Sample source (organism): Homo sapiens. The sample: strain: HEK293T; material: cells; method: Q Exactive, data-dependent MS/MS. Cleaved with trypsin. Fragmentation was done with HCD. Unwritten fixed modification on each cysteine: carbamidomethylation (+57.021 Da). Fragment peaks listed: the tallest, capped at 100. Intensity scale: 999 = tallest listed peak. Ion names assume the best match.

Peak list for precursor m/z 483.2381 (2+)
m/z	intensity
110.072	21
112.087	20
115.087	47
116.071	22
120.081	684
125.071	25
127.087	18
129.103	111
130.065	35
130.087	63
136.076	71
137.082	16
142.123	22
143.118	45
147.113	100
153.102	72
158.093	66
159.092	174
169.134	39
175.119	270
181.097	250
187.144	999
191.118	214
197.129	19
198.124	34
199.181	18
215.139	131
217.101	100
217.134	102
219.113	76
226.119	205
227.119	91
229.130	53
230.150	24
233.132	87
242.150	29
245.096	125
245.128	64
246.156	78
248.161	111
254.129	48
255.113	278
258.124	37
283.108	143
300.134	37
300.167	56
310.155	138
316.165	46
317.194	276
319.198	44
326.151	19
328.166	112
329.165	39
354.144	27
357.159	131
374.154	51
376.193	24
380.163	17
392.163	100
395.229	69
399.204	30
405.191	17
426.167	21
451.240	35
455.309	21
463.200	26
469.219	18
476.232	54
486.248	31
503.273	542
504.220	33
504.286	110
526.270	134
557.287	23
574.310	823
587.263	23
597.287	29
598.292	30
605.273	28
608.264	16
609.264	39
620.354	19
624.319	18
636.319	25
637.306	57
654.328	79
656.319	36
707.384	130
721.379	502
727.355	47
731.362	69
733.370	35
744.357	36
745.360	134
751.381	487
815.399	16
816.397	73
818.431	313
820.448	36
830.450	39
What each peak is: 175.119 -> y1 +R; 246.156 -> y2 +A; 317.194 -> y3 +A; 503.273 -> y4 +W; 574.310 -> y5 +A; 721.379 -> y6 +F; 818.431 -> y7 +P; 245.096 -> b2 +M(+15.99)P; 392.163 -> b3 +F; 463.200 -> b4 +A; 158.093 -> y1-NH3; 229.130 -> y2-NH3; 300.167 -> y3-NH3; 486.248 -> y4-NH3; 557.287 -> y5-NH3; 181.097 -> b2-CH4SO; 328.166 -> b3-CH4SO; 374.154 -> b3-H2O; 399.204 -> b4-CH4SO; 656.319 -> b6-CH4SO; 727.355 -> b7-CH4SO; 217.101 -> a2; 451.240 -> prec-CH4SO++; 191.118 -> FA-CO internal; 217.134 -> PF-CO internal; 219.113 -> FA internal; 245.128 -> PF internal; 258.124 -> AW internal; 316.165 -> PFA internal; 405.191 -> FAW internal; 476.232 -> FAWA internal; 112.087 -> R-NH3 immonium; 120.081 -> F immonium; 159.092 -> W immonium
Best hit: M(+15.99)PFAWAAR (confident)
PTMs: oxidation on M1 | Matched intensity: 51% | Bond coverage: 7 of 7 | Measured neutral mass: 964.462 Da | Stretches of unproven order: none
Looks chimeric with: TLPQMFTK (2+, m/z 483.26): 147.113 -> y1; 215.139 -> b2; 248.161 -> y2; 395.229 -> y3; 526.270 -> y4; 654.328 -> y5; 751.381 -> y6